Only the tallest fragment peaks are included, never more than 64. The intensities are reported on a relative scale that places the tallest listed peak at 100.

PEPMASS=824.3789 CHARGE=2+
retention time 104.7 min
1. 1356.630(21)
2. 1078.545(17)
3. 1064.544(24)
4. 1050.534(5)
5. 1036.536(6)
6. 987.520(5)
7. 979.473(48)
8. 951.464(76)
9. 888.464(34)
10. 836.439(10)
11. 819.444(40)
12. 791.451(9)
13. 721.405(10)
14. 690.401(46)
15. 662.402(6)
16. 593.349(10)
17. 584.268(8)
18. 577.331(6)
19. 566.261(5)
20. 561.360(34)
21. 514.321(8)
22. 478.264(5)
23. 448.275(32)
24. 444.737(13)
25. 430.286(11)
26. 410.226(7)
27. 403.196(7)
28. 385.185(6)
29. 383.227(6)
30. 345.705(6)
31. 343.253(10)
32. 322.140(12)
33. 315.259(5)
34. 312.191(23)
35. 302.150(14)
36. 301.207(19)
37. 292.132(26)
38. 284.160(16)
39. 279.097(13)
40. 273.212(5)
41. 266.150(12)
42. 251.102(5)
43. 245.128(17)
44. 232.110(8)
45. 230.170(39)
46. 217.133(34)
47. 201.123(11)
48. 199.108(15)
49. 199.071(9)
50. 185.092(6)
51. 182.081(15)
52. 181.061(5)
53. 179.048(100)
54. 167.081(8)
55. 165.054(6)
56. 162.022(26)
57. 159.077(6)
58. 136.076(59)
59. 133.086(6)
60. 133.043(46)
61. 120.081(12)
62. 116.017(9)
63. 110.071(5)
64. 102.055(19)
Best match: [+229.1629]-AFLEEC[+57.0215]VYDLC[+57.0215], 0.90
PTMs: a TMT 6/10/11-plex tag on the N-terminus, carbamidomethylation on C6 and carbamidomethylation on C11
Chemical formula: C70[13C]4H111N14[15N]O23S2
Calculated monoisotopic mass: 1646.7523 Da
Explained intensity: 52%
Cleavages seen: 9 of 10
Organism: Equus caballus
Peak annotations:
1. 1356.630(21) = b(9)
2. 1078.545(17) = b(7)
3. 1064.544(24) = unassigned
4. 1050.534(5) = unassigned
5. 1036.536(6) = unassigned
6. 987.520(5) = unassigned
7. 979.473(48) = b(6)
8. 951.464(76) = unassigned
9. 888.464(34) = unassigned
10. 836.439(10) = unassigned
11. 819.444(40) = b(5)
12. 791.451(9) = a(5)
13. 721.405(10) = unassigned
14. 690.401(46) = b(4)
15. 662.402(6) = a(4)
16. 593.349(10) = unassigned
17. 584.268(8) = unassigned
18. 577.331(6) = unassigned
19. 566.261(5) = unassigned
20. 561.360(34) = b(3)
21. 514.321(8) = unassigned
22. 478.264(5) = unassigned
23. 448.275(32) = b(2)
24. 444.737(13) = unassigned
25. 430.286(11) = unassigned
26. 410.226(7) = unassigned
27. 403.196(7) = unassigned
28. 385.185(6) = unassigned
29. 383.227(6) = unassigned
30. 345.705(6) = unassigned
31. 343.253(10) = unassigned
32. 322.140(12) = unassigned
33. 315.259(5) = unassigned
34. 312.191(23) = unassigned
35. 302.150(14) = unassigned
36. 301.207(19) = b(1)
37. 292.132(26) = y(2)
38. 284.160(16) = unassigned
39. 279.097(13) = int YD
40. 273.212(5) = a(1)
41. 266.150(12) = unassigned
42. 251.102(5) = int YD-CO
43. 245.128(17) = unassigned
44. 232.110(8) = unassigned
45. 230.170(39) = whole tag
46. 217.133(34) = unassigned
47. 201.123(11) = unassigned
48. 199.108(15) = unassigned
49. 199.071(9) = unassigned
50. 185.092(6) = unassigned
51. 182.081(15) = unassigned
52. 181.061(5) = unassigned
53. 179.048(100) = y(1)
54. 167.081(8) = unassigned
55. 165.054(6) = unassigned
56. 162.022(26) = unassigned
57. 159.077(6) = unassigned
58. 136.076(59) = immonium Y
59. 133.086(6) = unassigned
60. 133.043(46) = immonium C(cam)
61. 120.081(12) = immonium F
62. 116.017(9) = unassigned
63. 110.071(5) = unassigned
64. 102.055(19) = immonium E

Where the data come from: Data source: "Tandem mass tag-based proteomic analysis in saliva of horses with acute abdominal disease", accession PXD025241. Species of origin: Equus caballus. Recorded for this sample: material: saliva; mixed conditions: acute abdominal disease and healthy horses with pooled internal standard. Proteins were cut into peptides with trypsin. The mass spectrometer was Q Exactive Plus.